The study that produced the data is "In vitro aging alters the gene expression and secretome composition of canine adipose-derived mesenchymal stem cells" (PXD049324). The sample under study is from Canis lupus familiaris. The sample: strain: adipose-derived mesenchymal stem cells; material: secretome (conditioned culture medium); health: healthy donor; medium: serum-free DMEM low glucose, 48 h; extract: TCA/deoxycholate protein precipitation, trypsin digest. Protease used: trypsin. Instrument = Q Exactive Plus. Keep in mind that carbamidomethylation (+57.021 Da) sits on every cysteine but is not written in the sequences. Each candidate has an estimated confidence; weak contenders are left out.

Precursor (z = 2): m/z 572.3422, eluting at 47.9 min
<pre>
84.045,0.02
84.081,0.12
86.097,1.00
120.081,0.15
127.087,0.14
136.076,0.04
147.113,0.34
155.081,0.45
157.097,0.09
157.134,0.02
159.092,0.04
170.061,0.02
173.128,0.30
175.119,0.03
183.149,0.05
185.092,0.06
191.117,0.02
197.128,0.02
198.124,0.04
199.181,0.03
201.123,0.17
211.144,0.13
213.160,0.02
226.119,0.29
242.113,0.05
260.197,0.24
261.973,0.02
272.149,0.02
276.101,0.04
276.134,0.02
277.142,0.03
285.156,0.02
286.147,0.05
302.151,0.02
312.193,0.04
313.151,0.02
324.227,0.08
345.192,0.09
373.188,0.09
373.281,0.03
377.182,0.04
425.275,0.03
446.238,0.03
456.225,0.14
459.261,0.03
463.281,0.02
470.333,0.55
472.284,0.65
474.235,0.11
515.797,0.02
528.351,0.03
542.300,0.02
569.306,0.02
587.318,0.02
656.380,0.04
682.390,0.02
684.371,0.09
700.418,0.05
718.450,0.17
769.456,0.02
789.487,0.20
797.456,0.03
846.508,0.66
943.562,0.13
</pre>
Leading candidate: ISPGAFTPLLK 99%
Modifications: none; Molecular formula: C55H90N12O14; Theoretical neutral mass: 1142.6699 Da; Precursor mass error: -0.1 ppm; Matched intensity: 86%; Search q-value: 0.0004; Protein's organism: Canis lupus; Measured neutral mass: 1142.670 Da; Order not fixed by the main ion series: F6-T7
Fragment ions: imm L/I 86.097, y8 846.508, y9^2 472.284, y4 470.333, internal PG 155.081, y1 147.113, a2 173.128, internal PGA 226.119, y2 260.197, y7 789.487, b2 201.123, y6 718.450, imm F 120.081, internal PG-CO 127.087, internal PL 211.144, y9 943.562, imm K-NH3 84.081, internal PGAFT 474.235, internal PGAF 373.188, internal SP-CO 157.097, internal PLL 324.227, internal SP 185.092, internal SPG 242.113, internal PL-CO 183.149, internal TPL 312.193, internal GAFT 377.182, internal TPLL 425.275, y3 373.281, internal FTPL 459.261, internal SPGA 313.151, y9-H2O^2 463.281, internal GAF 276.134, y10^2 515.797